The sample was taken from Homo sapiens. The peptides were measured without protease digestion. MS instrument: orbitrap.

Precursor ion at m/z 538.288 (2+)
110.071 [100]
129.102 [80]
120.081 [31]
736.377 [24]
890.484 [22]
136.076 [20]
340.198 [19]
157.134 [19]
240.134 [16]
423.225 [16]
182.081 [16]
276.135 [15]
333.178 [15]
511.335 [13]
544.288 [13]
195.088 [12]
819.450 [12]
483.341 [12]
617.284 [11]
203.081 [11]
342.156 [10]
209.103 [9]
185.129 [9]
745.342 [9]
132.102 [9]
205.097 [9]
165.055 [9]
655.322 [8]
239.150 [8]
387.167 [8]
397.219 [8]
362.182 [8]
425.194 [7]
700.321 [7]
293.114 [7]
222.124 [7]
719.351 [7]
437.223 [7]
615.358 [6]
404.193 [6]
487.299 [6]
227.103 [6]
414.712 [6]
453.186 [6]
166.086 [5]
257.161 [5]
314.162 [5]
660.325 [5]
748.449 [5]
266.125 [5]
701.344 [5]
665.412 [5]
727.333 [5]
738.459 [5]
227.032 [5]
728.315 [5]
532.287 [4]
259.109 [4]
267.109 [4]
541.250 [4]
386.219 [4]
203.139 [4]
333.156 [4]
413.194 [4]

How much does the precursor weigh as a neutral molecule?
1074.561 Da [(m/z − 1.00728) × 2].

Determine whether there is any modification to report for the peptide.
No, there is none to report.

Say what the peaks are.
110.071: imm(H), 120.081: imm(F), 132.102: y(1), 185.129: y(2)-H2O, 203.139: y(2), 239.150: b(2)-H2O, 240.134: b(2)-NH3, 257.161: b(2), 266.125: internal-GHA, 333.156: internal-QFG, 340.198: y(3), 342.156: internal-FGH, 386.219: b(3)-H2O, 397.219: y(4), 404.193: internal-QFQ, 413.194: internal-FGHA, 437.223: b(7)++, 532.287: b(4), 544.288: y(5), 655.322: y(6)-NH3, 719.351: b(6)-NH3, 736.377: b(6)

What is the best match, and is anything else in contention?
KQFQFGHAL
Chance of being right: 0.99

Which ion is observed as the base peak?
m/z 110.071 = imm(H); the immonium ion of histidine.